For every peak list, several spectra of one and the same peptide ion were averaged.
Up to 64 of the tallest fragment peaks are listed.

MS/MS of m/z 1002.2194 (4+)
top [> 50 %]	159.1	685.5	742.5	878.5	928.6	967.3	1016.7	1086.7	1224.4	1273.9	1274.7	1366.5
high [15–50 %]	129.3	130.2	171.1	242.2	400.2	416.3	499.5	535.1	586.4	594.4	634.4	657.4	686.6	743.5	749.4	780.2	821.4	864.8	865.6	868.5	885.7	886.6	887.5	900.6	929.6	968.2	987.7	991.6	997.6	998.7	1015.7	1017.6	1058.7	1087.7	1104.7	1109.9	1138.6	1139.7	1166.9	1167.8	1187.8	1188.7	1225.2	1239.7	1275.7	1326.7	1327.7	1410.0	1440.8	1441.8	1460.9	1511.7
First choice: RLTNTVGWSATSGQVDNWVYEEAN(deam)STFIEDEAMRK, 70% or RLTNTVGWSATSGQVDN(deam)WVYEEANSTFIEDEAMRK, 20% or RLTNTVGWSATSGQ(deam)VDNWVYEEANSTFIEDEAMRK, 10%
The doubt is over which residue is modified.
Fragment assignments, assuming the first:
129.3  a1 or y1-H2O
159.1  immonium W
416.3  y3-H2O
499.5  b9-H2O^2
535.1  b10-H2O^2
586.4  b5
594.4  b11^2
634.4  y5
685.5  b6
686.6  b6 13C
742.5  b7
743.5  b7 13C
749.4  y6
780.2  b15^2
821.4  y14^2
878.5  y7
885.7  b17-H2O^2
928.6  b8
929.6  b8 13C
987.7  b18^2
991.6  y8
1015.7  b9
1058.7  a10
1086.7  b10
1087.7  b10 13C
1109.9  y18^2 or b20-H2O^2
1138.6  y9
1139.7  y9 13C
1187.8  b11
1188.7  b11 13C
1239.7  y10
1274.7  b12
1275.7  b12 13C
1326.7  y11
1327.7  y11 13C
1366.5  y23^2
1410.0  y24^2
1441.8  y12
1460.9  y25^2

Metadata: In terms of species, the sample is from Zea mays. The spectra were recorded with HCD fragmentation. Fragment masses are of low resolution, good to about 0.5 m/z.